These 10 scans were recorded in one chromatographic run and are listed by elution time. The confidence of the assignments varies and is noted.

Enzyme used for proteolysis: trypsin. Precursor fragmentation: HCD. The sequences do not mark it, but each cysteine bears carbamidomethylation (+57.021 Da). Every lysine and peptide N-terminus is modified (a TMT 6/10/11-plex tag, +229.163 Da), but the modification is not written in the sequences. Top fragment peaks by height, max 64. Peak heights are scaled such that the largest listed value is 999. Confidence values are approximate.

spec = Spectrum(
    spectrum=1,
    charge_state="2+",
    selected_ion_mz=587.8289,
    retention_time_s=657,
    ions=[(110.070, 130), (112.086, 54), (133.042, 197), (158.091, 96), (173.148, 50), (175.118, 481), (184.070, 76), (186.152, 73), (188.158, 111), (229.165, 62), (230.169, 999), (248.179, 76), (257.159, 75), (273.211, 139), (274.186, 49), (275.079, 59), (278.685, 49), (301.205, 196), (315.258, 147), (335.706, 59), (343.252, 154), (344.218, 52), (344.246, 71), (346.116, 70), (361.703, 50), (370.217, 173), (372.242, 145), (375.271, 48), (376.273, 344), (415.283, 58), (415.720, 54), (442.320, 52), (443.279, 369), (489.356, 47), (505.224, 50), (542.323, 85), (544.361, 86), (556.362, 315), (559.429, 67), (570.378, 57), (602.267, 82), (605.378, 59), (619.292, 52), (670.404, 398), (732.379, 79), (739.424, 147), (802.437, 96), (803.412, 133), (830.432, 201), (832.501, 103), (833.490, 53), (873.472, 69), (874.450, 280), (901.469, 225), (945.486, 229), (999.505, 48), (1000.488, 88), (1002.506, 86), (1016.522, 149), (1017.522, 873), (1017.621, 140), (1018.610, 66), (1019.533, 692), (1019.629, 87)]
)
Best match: AAALNCAVR
Match probability: 0.99
Modifications: only the fixed ones | Elemental formula: C46[13C]4H88N15[15N]O14S | Calculated monoisotopic mass: 1173.6491 Da | Backbone bonds with an ion: 8 of 8 | Observed mass: 1173.643 Da
What each peak is: 112.086 (Imm-R-17) | 133.042 (Imm-C(cam)) | 158.091 (y1-17) | 175.118 (y1) | 230.169 (intact tag) | 257.159 (y2-17) | 273.211 (a1) | 274.186 (y2) | 301.205 (b1) | 344.246 (a2) | 346.116 (int(NCA)) | 372.242 (b2) | 415.283 (a3) | 443.279 (b3) | 556.362 (b4) | 602.267 (y5-17) | 619.292 (y5) | 670.404 (b5) | 732.379 (y6) | 802.437 (a6) | 803.412 (y7) | 830.432 (b6) | 873.472 (a7) | 874.450 (y8) | 901.469 (b7)

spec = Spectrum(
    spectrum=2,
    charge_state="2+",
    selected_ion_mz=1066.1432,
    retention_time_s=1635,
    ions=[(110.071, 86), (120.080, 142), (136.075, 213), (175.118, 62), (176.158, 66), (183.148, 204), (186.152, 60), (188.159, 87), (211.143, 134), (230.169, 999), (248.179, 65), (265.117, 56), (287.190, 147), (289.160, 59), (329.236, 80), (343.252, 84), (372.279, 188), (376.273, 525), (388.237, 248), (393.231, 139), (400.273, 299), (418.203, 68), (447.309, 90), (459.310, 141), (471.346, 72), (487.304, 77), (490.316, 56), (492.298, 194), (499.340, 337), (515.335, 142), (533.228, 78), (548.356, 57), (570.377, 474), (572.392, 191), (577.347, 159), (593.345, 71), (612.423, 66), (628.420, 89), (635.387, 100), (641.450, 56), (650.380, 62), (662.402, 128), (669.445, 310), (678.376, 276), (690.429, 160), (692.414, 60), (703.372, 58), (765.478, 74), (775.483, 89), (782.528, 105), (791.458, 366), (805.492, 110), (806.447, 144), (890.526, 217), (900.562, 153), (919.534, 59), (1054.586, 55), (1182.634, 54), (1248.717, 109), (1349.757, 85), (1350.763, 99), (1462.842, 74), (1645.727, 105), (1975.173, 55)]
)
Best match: GLVAVITGGASGLGLSTAK selected as M+1
Match probability: 0.99
Modifications: only the fixed ones | Elemental formula: C89[13C]8H170N22[15N]2O28 | Calculated monoisotopic mass: 2129.2825 Da | Backbone bonds with an ion: 11 of 18 | Observed mass: 2130.272 Da (M+1 peak)
What each peak is: 230.169 (intact tag) | 287.190 (b1) | 372.279 (a2) | 376.273 (y1) | 400.273 (b2) | 447.309 (y2) | 471.346 (a3) | 499.340 (b3) | 548.356 (y3) | 570.377 (b4) | 635.387 (y4) | 641.450 (a5) | 669.445 (b5) | 782.528 (b6) | 805.492 (y6) | 900.562 (y7-18)

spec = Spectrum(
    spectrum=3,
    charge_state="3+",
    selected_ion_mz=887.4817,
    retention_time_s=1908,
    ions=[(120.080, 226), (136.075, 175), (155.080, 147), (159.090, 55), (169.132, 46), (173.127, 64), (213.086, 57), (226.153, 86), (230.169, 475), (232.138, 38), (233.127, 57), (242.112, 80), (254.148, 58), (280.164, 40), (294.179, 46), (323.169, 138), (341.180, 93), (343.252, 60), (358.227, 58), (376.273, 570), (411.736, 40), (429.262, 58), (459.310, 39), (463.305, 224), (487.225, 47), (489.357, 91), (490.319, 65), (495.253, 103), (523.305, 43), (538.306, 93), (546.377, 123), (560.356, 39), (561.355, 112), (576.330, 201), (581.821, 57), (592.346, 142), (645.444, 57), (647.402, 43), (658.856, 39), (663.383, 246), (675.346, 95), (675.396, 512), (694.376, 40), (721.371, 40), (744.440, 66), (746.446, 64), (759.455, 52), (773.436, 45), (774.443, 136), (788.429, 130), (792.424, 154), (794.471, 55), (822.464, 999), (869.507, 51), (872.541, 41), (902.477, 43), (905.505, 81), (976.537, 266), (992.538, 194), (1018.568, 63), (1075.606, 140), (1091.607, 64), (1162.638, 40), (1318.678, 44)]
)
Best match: QAFVFPGVSATAYVSLEAESK selected as M+1
Match probability: 0.99
Modifications: only the fixed ones | Elemental formula: C117[13C]8H193N25[15N]2O36 | Calculated monoisotopic mass: 2658.4311 Da | Backbone bonds with an ion: 16 of 20 | Observed mass: 2659.423 Da (M+1 peak)
What each peak is: 120.080 (Imm-F) | 136.075 (Imm-Y) | 155.080 (int(PG)) | 230.169 (intact tag) | 254.148 (int(PGV)) | 341.180 (int(PGVS)) | 358.227 (b1) | 376.273 (y1) | 429.262 (b2) | 463.305 (y2) | 576.330 (b3) | 592.346 (y3) | 647.402 (a4) | 663.383 (y4) | 675.396 (b4) | 792.424 (y5) | 794.471 (a5) | 822.464 (b5) | 905.505 (y6) | 976.537 (b7) | 992.538 (y7) | 1075.606 (b8) | 1091.607 (y8) | 1162.638 (b9)

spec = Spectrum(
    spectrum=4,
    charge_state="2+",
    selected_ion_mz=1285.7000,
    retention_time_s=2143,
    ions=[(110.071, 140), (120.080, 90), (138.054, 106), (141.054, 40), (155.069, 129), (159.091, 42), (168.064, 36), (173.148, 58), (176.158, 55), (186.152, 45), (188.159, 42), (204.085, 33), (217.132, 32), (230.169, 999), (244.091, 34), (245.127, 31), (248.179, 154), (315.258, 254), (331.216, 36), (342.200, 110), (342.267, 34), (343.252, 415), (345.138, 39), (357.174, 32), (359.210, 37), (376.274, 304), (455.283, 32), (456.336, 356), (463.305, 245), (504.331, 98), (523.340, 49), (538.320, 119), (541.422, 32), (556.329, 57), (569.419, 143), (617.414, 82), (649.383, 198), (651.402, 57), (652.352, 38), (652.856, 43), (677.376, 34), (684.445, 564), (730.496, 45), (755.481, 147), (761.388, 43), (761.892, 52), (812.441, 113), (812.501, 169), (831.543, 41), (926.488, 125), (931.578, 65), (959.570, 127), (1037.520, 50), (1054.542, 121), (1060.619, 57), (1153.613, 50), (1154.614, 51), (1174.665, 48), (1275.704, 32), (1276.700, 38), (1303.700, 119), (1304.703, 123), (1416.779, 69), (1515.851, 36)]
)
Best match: ILLDAGFTNELVQNYWSK selected as M+1
Match probability: 0.99
Modifications: only the fixed ones | Elemental formula: C114[13C]8H187N25[15N]2O33 | Calculated monoisotopic mass: 2568.3994 Da | Backbone bonds with an ion: 17 of 17 | Observed mass: 2569.385 Da (M+1 peak)
What each peak is: 120.080 (Imm-F) | 159.091 (Imm-W) | 230.169 (intact tag) | 244.091 (int(NE)) | 315.258 (a1) | 342.200 (int(LLD)) | 343.252 (b1) | 345.138 (int(TNE)) | 357.174 (int(NEL)) | 376.274 (y1) | 456.336 (b2) | 463.305 (y2) | 541.422 (a3) | 569.419 (b3) | 649.383 (y3) | 684.445 (b4) | 755.481 (b5) | 812.441 (y4) | 812.501 (b6) | 926.488 (y5) | 931.578 (a7) | 959.570 (b7) | 1037.520 (y6-17) | 1054.542 (y6) | 1060.619 (b8) | 1153.613 (y7) | 1154.614 (y7 iso1) | 1174.665 (b9) | 1275.704 (a10) | 1276.700 (a10 iso1) | 1303.700 (b10) | 1304.703 (b10 iso1) | 1416.779 (b11) | 1515.851 (b12)

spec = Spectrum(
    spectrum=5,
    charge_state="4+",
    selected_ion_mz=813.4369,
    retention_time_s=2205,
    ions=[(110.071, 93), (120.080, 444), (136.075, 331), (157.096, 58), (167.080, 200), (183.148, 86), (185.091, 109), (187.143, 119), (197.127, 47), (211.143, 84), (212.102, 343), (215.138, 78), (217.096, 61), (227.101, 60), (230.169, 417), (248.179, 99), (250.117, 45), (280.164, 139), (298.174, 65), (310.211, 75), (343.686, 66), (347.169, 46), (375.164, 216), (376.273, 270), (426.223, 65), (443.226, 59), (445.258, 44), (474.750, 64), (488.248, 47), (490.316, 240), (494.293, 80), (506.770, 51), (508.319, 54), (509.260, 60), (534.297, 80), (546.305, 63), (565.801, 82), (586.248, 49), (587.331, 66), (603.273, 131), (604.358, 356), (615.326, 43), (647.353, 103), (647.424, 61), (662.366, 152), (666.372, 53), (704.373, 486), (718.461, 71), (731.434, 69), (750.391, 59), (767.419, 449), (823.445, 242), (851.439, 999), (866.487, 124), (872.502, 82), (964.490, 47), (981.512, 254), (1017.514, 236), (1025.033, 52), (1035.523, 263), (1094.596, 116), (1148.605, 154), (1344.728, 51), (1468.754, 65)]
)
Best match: SQTTGFPSLITIFSAPNYLDVYNNK selected as M+2
Match probability: 0.90
Modifications: only the fixed ones | Elemental formula: C144[13C]8H232N32[15N]2O44 | Calculated monoisotopic mass: 3247.7171 Da | Backbone bonds with an ion: 15 of 24 | Observed mass: 3249.718 Da (M+2 peak)
What each peak is: 120.080 (Imm-F) | 136.075 (Imm-Y) | 157.096 (int(PS-28)) | 167.080 (int(PS-18)) | 185.091 (int(PS)) | 187.143 (int(IT-28)) | 197.127 (int(IT-18)) | 212.102 (int(PN)) | 215.138 (int(IT)) | 230.169 (intact tag) | 280.164 (int(PSL-18)) | 298.174 (int(PSL)) | 375.164 (int(PNY)) | 376.273 (y1) | 445.258 (b2) | 488.248 (int(PNYL)) | 490.316 (y2) | 546.305 (b3) | 587.331 (y3-17) | 603.273 (int(PNYLD)) | 604.358 (y3) | 647.353 (b4) | 704.373 (b5) | 750.391 (y4-17) | 767.419 (y4) | 823.445 (a6) | 851.439 (b6) | 866.487 (y5) | 964.490 (y6-17) | 981.512 (y6) | 1017.514 (b8-18) | 1035.523 (b8) | 1094.596 (y7) | 1148.605 (b9) | 1344.728 (b11-18) | 1468.754 (y10)

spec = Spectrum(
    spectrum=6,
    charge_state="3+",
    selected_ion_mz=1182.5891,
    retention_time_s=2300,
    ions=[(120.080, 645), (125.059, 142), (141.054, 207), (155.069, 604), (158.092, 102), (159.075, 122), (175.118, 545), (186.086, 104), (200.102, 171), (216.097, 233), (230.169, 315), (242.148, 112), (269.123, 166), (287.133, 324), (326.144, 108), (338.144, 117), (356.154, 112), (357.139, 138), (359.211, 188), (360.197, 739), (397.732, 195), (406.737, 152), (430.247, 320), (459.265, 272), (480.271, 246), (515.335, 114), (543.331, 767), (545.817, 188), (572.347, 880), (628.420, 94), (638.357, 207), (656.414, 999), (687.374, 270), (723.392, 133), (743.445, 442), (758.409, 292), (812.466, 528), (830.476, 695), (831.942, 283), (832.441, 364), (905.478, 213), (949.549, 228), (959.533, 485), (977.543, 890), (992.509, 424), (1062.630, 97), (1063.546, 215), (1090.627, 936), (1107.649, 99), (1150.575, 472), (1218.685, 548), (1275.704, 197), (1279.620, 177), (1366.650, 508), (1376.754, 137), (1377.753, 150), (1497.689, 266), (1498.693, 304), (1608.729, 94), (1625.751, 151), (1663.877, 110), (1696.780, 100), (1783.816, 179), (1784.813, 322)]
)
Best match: EALISSFLQGTSQAVSAQMSESASFADLVGQR selected as M+1
Match probability: 0.98
Modifications: only the fixed ones | Elemental formula: C149[13C]4H247N40[15N]O53S | Calculated monoisotopic mass: 3543.7718 Da | Backbone bonds with an ion: 27 of 31 | Observed mass: 3544.745 Da (M+1 peak)
What each peak is: 120.080 (Imm-F) | 158.092 (y1-17) | 159.075 (int(GT)) | 175.118 (y1) | 186.086 (int(QG)) | 200.102 (int(QA)) | 216.097 (int(SQ)) | 230.169 (intact tag) | 242.148 (int(LQ)) | 269.123 (int(QGT-18)) | 287.133 (int(QGT)) | 359.211 (b1) | 360.197 (y3) | 430.247 (b2) | 459.265 (y4) | 515.335 (a3) | 543.331 (b3) | 572.347 (y5) | 628.420 (a4) | 656.414 (b4) | 687.374 (y6) | 743.445 (b5) | 758.409 (y7) | 812.466 (b6-18) | 830.476 (b6) | 905.478 (y8) | 949.549 (a7) | 959.533 (b7-18) | 977.543 (b7) | 992.509 (y9) | 1062.630 (a8) | 1063.546 (y10) | 1090.627 (b8) | 1150.575 (y11) | 1218.685 (b9) | 1275.704 (b10) | 1279.620 (y12) | 1366.650 (y13) | 1376.754 (b11) | 1377.753 (b11 iso1) | 1497.689 (y14) | 1498.693 (y14 iso1) | 1608.729 (y15-17) | 1625.751 (y15) | 1696.780 (y16) | 1783.816 (y17) | 1784.813 (y17 iso1)

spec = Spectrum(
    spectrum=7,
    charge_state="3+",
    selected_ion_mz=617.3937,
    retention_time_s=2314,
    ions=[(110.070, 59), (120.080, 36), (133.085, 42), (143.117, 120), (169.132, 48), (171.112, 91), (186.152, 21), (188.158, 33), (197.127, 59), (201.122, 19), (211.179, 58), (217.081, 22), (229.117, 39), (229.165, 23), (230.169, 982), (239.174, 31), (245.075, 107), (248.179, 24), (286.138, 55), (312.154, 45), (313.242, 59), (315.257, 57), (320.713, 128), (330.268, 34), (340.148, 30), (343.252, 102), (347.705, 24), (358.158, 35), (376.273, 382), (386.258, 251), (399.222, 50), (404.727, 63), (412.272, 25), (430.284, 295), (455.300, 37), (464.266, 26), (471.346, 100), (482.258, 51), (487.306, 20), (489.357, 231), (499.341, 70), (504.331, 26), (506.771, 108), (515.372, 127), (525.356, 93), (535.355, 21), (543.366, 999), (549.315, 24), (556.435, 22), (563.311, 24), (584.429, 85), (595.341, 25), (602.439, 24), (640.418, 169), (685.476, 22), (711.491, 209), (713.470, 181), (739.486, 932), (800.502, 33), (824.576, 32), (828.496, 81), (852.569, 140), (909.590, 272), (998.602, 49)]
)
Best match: ISLPVIGLDE(-h2o)LLK
Match probability: 0.40
Other contenders: ISLPVIGLDE(-h2o)ILK - 0.40
The sequence fits with Ile and with Leu.
Observed mass: 1849.159 Da
What each peak is (top candidate): 143.117 (int(IG-28)) | 169.132 (int(PV-28)) | 171.112 (int(IG)) | 197.127 (int(PV)) | 201.122 (int(SL)) | 229.117 (int(LD)) | 230.169 (intact tag) | 286.138 (int(GLD)) | 315.257 (a1) | 340.148 (int(LDE(-h2o))) | 343.252 (b1) | 376.273 (y1) | 399.222 (int(IGLD)) | 412.272 (b2-18) | 430.284 (b2) | 471.346 (y2-18) | 489.357 (y2) | 515.372 (a3) | 525.356 (b3-18) | 543.366 (b3) | 584.429 (y3-18) | 595.341 (int(PVIGLD)) | 602.439 (y3) | 640.418 (b4) | 711.491 (a5) | 713.470 (y4) | 739.486 (b5) | 824.576 (a6) | 828.496 (y5) | 852.569 (b6) | 909.590 (b7) | 998.602 (y7)

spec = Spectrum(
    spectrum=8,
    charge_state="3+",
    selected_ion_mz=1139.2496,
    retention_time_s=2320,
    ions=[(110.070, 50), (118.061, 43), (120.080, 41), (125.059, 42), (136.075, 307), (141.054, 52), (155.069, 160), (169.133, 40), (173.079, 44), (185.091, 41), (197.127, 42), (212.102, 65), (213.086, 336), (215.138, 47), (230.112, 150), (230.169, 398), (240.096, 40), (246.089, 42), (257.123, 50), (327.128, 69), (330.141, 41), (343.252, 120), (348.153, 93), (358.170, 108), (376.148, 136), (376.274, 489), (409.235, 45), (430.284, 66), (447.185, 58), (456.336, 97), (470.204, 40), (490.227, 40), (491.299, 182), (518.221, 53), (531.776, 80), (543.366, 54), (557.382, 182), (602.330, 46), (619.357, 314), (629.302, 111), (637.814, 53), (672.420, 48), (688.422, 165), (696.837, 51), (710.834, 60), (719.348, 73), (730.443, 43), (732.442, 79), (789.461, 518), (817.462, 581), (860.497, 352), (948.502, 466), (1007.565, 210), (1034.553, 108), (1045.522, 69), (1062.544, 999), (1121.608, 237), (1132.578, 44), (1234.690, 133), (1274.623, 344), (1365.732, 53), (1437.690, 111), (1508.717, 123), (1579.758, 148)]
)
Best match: LLTMEMNPDYAAITQQMLNFAGLQDK selected as M+1
Match probability: 0.99
Modifications: only the fixed ones | Elemental formula: C145[13C]8H246N34[15N]2O45S3 | Calculated monoisotopic mass: 3413.7439 Da | Backbone bonds with an ion: 21 of 25 | Observed mass: 3414.727 Da (M+1 peak)
What each peak is: 120.080 (Imm-F) | 136.075 (Imm-Y) | 185.091 (int(PD-28)) | 197.127 (int(LT-18)) | 212.102 (int(NP)) | 213.086 (int(PD)) | 215.138 (int(LT)) | 230.112 (int(TQ)) | 230.169 (intact tag) | 246.089 (int(MN)) | 257.123 (int(QQ)) | 327.128 (int(NPD)) | 343.252 (b1) | 358.170 (int(TQQ)) | 376.148 (int(PDY)) | 376.274 (y1) | 447.185 (int(PDYA)) | 456.336 (b2) | 491.299 (y2) | 518.221 (int(PDYAA)) | 557.382 (b3) | 602.330 (y3-17) | 619.357 (y3) | 688.422 (b4) | 732.442 (y4) | 789.461 (y5) | 817.462 (b5) | 860.497 (y6) | 948.502 (b6) | 1007.565 (y7) | 1034.553 (a7) | 1045.522 (b7-17) | 1062.544 (b7) | 1121.608 (y8) | 1234.690 (y9) | 1274.623 (b9) | 1365.732 (y10) | 1437.690 (b10) | 1508.717 (b11) | 1579.758 (b12)

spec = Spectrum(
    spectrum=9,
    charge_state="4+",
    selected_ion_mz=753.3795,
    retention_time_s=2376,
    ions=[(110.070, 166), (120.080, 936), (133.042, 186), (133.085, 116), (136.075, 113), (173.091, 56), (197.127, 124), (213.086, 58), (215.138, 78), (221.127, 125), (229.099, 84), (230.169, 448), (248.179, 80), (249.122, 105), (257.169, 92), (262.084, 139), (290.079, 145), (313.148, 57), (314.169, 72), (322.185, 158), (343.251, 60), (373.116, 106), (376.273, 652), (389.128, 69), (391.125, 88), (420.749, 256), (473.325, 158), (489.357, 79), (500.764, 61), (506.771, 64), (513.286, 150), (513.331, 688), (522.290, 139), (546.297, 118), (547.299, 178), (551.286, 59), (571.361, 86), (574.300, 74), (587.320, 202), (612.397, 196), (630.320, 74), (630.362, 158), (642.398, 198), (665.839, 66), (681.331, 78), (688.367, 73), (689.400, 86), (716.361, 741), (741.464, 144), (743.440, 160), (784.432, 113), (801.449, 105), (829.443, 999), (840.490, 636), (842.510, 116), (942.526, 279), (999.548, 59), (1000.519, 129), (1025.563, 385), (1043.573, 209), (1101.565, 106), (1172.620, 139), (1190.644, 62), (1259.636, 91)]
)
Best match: IEDELITFVCETASATCPMVHK selected as M+1
Match probability: 0.99
Modifications: only the fixed ones | Elemental formula: C125[13C]8H215N29[15N]2O41S3 | Calculated monoisotopic mass: 3008.5063 Da | Backbone bonds with an ion: 16 of 21 | Observed mass: 3009.489 Da (M+1 peak)
What each peak is: 110.070 (Imm-H) | 120.080 (Imm-F) | 133.042 (Imm-C(cam)) | 173.091 (int(TA)) | 197.127 (int(IT-18)) | 215.138 (int(IT)) | 221.127 (int(TF-28)) | 229.099 (int(PM)) | 230.169 (intact tag) | 249.122 (int(TF)) | 257.169 (y2^2) | 262.084 (int(TC)) | 290.079 (int(CE)) | 343.251 (b1) | 373.116 (int(CET-18)) | 376.273 (y1) | 389.128 (int(CPM)) | 391.125 (int(CET)) | 420.749 (y5^2) | 500.764 (y6^2) | 513.331 (y2) | 551.286 (y7^2) | 587.320 (b3) | 612.397 (y3) | 630.320 (y9^2) | 665.839 (y10^2) | 688.367 (a4) | 716.361 (b4) | 743.440 (y4) | 801.449 (a5) | 829.443 (b5) | 840.490 (y5) | 942.526 (b6) | 1000.519 (y6) | 1025.563 (b7-18) | 1043.573 (b7) | 1101.565 (y7) | 1190.644 (b8) | 1259.636 (y9)

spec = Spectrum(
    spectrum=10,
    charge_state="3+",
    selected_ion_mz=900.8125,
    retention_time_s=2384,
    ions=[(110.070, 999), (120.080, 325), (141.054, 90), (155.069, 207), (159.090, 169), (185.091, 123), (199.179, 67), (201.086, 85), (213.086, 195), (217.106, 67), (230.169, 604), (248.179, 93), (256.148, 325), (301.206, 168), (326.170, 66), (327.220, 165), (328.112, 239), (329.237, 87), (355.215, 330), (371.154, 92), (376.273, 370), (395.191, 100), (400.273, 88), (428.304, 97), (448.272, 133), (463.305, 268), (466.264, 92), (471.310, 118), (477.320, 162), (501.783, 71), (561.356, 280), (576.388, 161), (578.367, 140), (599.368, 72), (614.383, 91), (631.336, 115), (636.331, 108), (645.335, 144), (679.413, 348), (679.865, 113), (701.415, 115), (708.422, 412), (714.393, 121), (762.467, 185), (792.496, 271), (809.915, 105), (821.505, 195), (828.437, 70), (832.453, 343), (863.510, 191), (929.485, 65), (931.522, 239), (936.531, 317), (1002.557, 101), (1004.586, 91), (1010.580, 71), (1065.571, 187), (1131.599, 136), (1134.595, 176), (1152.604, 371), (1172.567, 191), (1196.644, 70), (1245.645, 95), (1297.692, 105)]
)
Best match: AFIFIDESHITDAFTWLSK selected as M+1
Match probability: 0.99
Modifications: only the fixed ones | Elemental formula: C123[13C]8H193N25[15N]2O34 | Calculated monoisotopic mass: 2698.4412 Da | Backbone bonds with an ion: 18 of 18 | Observed mass: 2699.416 Da (M+1 peak)
What each peak is: 110.070 (Imm-H) | 120.080 (Imm-F) | 159.090 (Imm-W) | 230.169 (intact tag) | 301.206 (b1) | 376.273 (y1) | 448.272 (b2) | 463.305 (y2) | 561.356 (b3) | 576.388 (y3) | 636.331 (b9-18^2) | 645.335 (b9^2) | 708.422 (b4) | 762.467 (y4) | 809.915 (b12^2) | 821.505 (b5) | 863.510 (y5) | 936.531 (b6) | 1010.580 (y6) | 1065.571 (b7) | 1134.595 (b8-18) | 1152.604 (b8) | 1196.644 (y8) | 1297.692 (y9)